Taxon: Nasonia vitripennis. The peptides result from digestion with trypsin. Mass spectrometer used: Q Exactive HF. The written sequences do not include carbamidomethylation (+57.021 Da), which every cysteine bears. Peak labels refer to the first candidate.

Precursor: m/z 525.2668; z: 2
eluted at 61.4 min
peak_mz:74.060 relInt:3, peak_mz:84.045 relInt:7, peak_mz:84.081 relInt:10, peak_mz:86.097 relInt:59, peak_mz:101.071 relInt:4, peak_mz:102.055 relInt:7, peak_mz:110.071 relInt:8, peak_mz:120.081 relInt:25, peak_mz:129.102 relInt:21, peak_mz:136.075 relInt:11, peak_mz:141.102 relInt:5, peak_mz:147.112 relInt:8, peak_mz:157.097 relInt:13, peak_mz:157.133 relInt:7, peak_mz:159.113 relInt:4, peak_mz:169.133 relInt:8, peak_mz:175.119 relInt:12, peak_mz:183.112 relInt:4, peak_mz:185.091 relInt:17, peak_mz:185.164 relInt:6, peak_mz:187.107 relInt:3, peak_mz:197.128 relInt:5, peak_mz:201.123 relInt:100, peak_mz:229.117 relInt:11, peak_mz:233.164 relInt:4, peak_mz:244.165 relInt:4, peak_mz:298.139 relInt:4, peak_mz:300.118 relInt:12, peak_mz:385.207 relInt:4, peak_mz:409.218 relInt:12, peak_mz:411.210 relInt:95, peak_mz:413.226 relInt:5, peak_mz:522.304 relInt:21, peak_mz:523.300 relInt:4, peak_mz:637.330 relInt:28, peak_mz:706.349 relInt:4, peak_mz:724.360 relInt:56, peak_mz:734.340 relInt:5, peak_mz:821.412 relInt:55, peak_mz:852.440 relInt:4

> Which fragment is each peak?
m/z 201.123: a2
m/z 411.210: y7(2+)
m/z 86.097: imm(L/I)
m/z 724.360: y6
m/z 821.412: y7
m/z 637.330: y5
m/z 120.081: imm(F)
m/z 522.304: y4
m/z 185.091: internal PS
m/z 157.097: internal PS-28
m/z 175.119: y1
m/z 409.218: y3
m/z 300.118: internal PSD
m/z 229.117: b2
m/z 706.349: y6-18

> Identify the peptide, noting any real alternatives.
1. DIPSDISFR: 0.99

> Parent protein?
Aminopeptidase (A0A7M7TCR3), residues 73 to 81; it is shared, with other genes numbering 1.

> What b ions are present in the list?
b2.

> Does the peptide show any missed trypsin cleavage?
None present.

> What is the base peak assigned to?
m/z 201.123 is assigned as a2, that is, the first 2 residues (DI), charge 1+, minus CO.